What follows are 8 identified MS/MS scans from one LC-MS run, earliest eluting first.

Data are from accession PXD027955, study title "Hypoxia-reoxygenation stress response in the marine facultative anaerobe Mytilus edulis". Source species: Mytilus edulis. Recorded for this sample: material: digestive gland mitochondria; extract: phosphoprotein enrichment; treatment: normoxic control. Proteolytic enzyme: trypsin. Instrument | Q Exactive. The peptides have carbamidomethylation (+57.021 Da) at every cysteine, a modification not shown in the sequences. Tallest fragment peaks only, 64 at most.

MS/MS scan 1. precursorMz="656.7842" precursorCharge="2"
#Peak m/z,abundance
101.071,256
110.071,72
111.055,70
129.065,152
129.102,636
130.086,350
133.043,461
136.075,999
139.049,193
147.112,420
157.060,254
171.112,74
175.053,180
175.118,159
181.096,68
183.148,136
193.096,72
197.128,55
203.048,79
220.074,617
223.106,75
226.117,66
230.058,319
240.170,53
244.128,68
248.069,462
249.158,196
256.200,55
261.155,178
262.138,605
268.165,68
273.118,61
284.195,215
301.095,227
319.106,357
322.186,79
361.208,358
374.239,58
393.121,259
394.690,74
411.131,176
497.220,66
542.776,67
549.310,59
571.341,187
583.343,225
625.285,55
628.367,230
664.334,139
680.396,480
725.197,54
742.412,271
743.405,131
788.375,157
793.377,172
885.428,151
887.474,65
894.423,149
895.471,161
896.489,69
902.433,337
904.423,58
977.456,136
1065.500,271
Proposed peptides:
- CSYCNGPIVDK: high
Mods: only the fixed ones
Elemental formula: C54H85N15O19S2
Precursor neutral mass: 1311.554 Da
Marked peaks: y1 147.112, y2 262.138, y3 361.208, y5 571.341, y6 628.367, y7 742.412, y8 902.433, y9 1065.500, b2 248.069, b3 411.131, y1-H2O 129.102, y1-NH3 130.086, y2-H2O 244.128, b2-H2O 230.058, b3-H2O 393.121, b6-NH3 725.197, a1 133.043, a2 220.074, internal GPI 268.165, immonium Y 136.075

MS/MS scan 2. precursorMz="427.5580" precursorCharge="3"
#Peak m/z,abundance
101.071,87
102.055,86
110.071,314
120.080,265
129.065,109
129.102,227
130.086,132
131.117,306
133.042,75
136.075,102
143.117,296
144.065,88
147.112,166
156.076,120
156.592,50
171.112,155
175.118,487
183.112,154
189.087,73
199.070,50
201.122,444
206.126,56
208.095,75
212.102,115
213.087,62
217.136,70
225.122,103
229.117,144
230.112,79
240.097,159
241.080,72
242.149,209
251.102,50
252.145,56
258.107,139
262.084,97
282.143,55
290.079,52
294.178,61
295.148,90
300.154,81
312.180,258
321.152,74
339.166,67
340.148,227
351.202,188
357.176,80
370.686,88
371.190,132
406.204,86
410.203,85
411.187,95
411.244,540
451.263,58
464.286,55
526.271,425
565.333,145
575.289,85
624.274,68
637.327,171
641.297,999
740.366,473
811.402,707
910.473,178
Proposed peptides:
- IQEVAVDDVHR: high
Mods: none
Elemental formula: C54H89N17O19
Precursor neutral mass: 1279.652 Da
Marked peaks: y1 175.118, y2 312.180, y2^2 156.592, y3 411.244, y3^2 206.126, y4 526.271, y5 641.297, y5^2 321.152, y6 740.366, y6^2 370.686, y7 811.402, y7^2 406.204, y8 910.473, b2 242.149, b3 371.190, y2-NH3 295.148, y5-NH3 624.274, y10-H2O^2 575.289, b2-NH3 225.122, internal VA-CO 143.117, internal VA 171.112, internal EV-CO 201.122, internal EV 229.117, internal QE-CO 230.112, internal QE-H2O 240.097, internal QE 258.107, internal EVA-H2O 282.143, internal EVA 300.154, internal QEV-H2O 339.166, internal QEV 357.176, immonium Q 101.071, immonium E 102.055, immonium H 110.071

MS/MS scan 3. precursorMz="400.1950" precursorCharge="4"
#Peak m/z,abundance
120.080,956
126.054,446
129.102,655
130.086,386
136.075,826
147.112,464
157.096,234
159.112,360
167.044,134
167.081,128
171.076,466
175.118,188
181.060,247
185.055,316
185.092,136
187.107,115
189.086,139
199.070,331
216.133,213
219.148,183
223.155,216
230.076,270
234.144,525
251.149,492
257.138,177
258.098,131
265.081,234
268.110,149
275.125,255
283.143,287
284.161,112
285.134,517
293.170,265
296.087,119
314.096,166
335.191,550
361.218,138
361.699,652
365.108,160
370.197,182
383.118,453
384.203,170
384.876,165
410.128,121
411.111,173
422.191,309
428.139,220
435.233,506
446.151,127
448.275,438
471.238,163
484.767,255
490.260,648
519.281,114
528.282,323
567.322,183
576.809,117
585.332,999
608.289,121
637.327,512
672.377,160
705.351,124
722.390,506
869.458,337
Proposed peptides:
- ESDNPSVFHHLTSK: high
Mods: none
Elemental formula: C69H104N20O24
Precursor neutral mass: 1596.751 Da
Marked peaks: y1 147.112, y2 234.144, y3 335.191, y4 448.275, y5 585.332, y5^2 293.170, y6 722.390, y6^2 361.699, y7 869.458, y7^2 435.233, y8^2 484.767, y9^2 528.282, y10^2 576.809, y10^3 384.876, b4 446.151, y1-H2O 129.102, y1-NH3 130.086, y2-H2O 216.133, y5-H2O 567.322, y9-H2O^2 519.281, b2-H2O 199.070, b3-H2O 314.096, b4-H2O 428.139, a2 189.086, internal PS-CO 157.096, internal SV-CO 159.112, internal PS-H2O 167.081, internal PS 185.092, internal SV 187.107, internal HL-CO 223.155, internal DN 230.076, internal HL 251.149, internal FH-CO 257.138, internal HH 275.125, internal PSV 284.161, internal FH 285.134, internal VFH 384.203, internal FHH 422.191, immonium F 120.080

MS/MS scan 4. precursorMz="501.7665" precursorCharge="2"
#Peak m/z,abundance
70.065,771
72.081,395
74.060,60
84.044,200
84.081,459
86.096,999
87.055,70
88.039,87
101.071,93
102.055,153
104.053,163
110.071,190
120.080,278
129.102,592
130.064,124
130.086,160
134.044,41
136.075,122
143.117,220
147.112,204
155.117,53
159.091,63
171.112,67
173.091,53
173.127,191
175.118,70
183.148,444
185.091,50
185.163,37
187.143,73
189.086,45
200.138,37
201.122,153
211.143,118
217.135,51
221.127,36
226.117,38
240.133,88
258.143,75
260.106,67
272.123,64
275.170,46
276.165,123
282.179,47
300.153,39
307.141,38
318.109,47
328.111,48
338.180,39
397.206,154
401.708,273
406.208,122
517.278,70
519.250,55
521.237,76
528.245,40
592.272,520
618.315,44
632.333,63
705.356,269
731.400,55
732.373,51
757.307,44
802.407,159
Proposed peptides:
- LSPIADMQK: high
Mods: none
Elemental formula: C43H75N11O14S
Precursor neutral mass: 1001.518 Da
Marked peaks: y1 147.112, y2 275.170, y3 406.208, y4 521.237, y5 592.272, y6 705.356, y7 802.407, y7^2 401.708, b2 201.122, y1-H2O 129.102, y1-NH3 130.086, y2-NH3 258.143, a2 173.127, internal PI-CO 183.148, internal SP 185.091, internal PI 211.143, internal MQ 260.106, internal PIA 282.179, internal IAD 300.153, internal ADM 318.109, internal PIAD 397.206, internal PIADM 528.245, immonium P 70.065, immonium Q-NH3 84.044, immonium K-NH3 84.081, immonium L/I 86.096, immonium D 88.039, immonium Q 101.071, immonium M 104.053

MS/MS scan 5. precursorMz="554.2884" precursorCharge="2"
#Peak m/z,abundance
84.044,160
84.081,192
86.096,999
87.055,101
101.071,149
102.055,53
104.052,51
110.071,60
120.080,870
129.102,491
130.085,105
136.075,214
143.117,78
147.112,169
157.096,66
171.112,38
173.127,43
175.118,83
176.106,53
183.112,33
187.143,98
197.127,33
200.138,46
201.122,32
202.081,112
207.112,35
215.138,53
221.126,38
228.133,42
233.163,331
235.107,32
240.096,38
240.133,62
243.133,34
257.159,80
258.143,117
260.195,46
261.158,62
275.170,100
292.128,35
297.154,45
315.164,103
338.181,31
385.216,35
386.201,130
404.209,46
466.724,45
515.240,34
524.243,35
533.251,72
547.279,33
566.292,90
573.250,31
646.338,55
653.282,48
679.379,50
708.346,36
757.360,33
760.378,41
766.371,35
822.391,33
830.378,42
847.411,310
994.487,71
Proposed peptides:
- LFSNLEEQK: high
Mods: none
Elemental formula: C49H78N12O17
Precursor neutral mass: 1106.562 Da
Marked peaks: y1 147.112, y2 275.170, y3 404.209, y4 533.251, y5 646.338, y6 760.378, y7 847.411, y8 994.487, b2 261.158, y1-H2O 129.102, y1-NH3 130.085, y2-H2O 257.159, y2-NH3 258.143, y3-H2O 386.201, y4-H2O 515.240, y7-NH3 830.378, a2 233.163, internal NL-CO 200.138, internal SN 202.081, internal FS-CO 207.112, internal LE-CO 215.138, internal NL 228.133, internal FS 235.107, internal LE 243.133, internal SNL-H2O 297.154, internal SNL 315.164, immonium E-H2O 84.044, immonium K-NH3 84.081, immonium L/I 86.096, immonium N 87.055, immonium Q 101.071, immonium E 102.055, immonium F 120.080

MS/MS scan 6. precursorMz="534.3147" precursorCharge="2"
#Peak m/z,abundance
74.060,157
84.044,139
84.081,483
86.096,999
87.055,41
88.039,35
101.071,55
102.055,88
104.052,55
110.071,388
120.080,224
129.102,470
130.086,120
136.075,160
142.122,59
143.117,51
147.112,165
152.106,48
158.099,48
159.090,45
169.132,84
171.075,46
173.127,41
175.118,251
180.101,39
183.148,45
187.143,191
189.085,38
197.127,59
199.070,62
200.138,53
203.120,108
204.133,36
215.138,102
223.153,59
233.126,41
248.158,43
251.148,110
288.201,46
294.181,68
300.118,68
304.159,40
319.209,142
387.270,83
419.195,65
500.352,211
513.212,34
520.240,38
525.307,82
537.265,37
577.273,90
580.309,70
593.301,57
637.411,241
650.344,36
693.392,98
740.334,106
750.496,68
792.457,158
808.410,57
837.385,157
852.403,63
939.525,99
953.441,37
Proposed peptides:
- KFVIYIER: fairly high
Mods: none
Elemental formula: C52H82N12O12
Precursor neutral mass: 1066.615 Da
Marked peaks: y1 175.118, y2 304.159, y4 580.309, y5 693.392, y6 792.457, y7 939.525, prec-H2O^2 525.307, immonium E-H2O 84.044, immonium K-NH3 84.081, immonium L/I 86.096, immonium E 102.055, immonium F 120.080, immonium Y 136.075

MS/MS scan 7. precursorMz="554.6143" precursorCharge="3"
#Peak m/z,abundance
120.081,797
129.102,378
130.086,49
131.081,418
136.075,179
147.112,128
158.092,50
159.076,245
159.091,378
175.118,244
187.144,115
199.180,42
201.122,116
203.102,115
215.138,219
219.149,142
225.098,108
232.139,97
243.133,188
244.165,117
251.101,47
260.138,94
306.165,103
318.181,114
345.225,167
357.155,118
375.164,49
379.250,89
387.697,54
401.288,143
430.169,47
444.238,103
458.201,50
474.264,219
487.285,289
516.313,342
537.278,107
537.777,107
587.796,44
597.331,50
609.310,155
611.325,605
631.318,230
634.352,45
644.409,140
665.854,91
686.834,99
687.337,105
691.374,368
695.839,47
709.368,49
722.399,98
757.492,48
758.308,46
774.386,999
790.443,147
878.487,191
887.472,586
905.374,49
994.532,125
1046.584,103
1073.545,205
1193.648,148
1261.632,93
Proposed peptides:
- SALESTWLYHEIGR: high
Mods: none
Elemental formula: C75H112N20O23
Precursor neutral mass: 1660.821 Da
Marked peaks: y1 175.118, y2 232.139, y3 345.225, y4 474.264, y5 611.325, y5^2 306.165, y6 774.386, y6^2 387.697, y7 887.472, y7^2 444.238, y8 1073.545, y8^2 537.278, y9^2 587.796, y10 1261.632, y10^2 631.318, y11^2 695.839, b2 159.076, y1-NH3 158.092, y11-H2O^2 686.834, a2 131.081, a3 244.165, internal LE-CO 215.138, internal LE 243.133, internal STW-H2O 357.155, internal STW 375.164, internal YHE 430.169, immonium Y 136.075, immonium W 159.091, y8^2+i 537.777, y11-H2O^2+i 687.337
Likely co-fragmented peptide: FPSHFSSDLKDLLR/3 at m/z 554.63, with y3 401.288, y4 516.313, y5 644.409, y6 757.492, b8 905.374, y9 1046.584, y10 1193.648

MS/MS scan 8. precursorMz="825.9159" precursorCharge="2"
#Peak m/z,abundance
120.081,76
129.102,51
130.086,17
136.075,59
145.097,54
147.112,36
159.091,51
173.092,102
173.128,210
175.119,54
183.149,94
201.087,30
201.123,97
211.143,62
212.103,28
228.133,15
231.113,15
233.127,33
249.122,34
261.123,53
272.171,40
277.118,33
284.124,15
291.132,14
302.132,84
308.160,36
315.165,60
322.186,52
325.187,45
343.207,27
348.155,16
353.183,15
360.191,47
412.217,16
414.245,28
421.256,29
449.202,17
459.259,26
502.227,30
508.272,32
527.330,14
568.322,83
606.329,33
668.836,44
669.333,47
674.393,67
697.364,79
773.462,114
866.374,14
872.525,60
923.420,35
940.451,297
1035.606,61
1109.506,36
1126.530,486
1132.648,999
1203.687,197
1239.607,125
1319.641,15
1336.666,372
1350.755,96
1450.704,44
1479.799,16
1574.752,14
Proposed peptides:
- SLNPLWNEEFVFR: high
Mods: none
Elemental formula: C78H111N19O21
Precursor neutral mass: 1649.817 Da
Marked peaks: y1 175.119, y2 322.186, y3 421.256, y4 568.322, y5 697.364, y7 940.451, y8 1126.530, y9 1239.607, y10 1336.666, y10^2 668.836, y11 1450.704, b2 201.123, b3 315.165, b4 412.217, y7-NH3 923.420, y8-NH3 1109.506, y10-NH3 1319.641, b5-NH3 508.272, a2 173.128, internal PL-CO 183.149, internal PL 211.143, internal NP 212.103, internal LN 228.133, internal EF-CO 249.122, internal EF 277.118, internal LNP 325.187, immonium F 120.081, immonium W 159.091, y10^2+i 669.333
Likely co-fragmented peptide: TAEFAPYVVFIAAPR/2 at m/z 826.45, with b2 173.092, y2 272.171, b3 302.132, y3 343.207, y4 414.245, b4 449.202, y5 527.330, y6 674.393, y7 773.462, y10 1132.648, y11 1203.687, y12 1350.755, y13 1479.799